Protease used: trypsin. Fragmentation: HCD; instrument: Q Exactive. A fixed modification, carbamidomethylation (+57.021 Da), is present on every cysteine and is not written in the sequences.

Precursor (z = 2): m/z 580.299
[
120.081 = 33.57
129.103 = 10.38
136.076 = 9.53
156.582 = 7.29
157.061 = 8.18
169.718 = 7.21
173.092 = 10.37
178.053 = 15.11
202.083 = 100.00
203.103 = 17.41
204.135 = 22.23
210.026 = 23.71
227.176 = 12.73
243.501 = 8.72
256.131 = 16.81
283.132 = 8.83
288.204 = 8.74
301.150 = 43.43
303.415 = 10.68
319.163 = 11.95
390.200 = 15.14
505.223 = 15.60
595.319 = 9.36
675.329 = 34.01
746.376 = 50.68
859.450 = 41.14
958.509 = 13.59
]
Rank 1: SNVLAGLDADGK - weak, 50%; else SNVLAGIDADGK - weak, 50%
Peaks accounted for (top candidate): 204.14 y2+ +GK; 319.16 y3+ +D; 390.20 y4+ +A; 505.22 y5+ +D; 675.33 y7+ +GL; 746.38 y8+ +A; 859.45 y9+ +L; 958.51 y10+ +V; 202.08 b2+ +SN; 301.15 b3+ +V; 129.10 y1-H2O+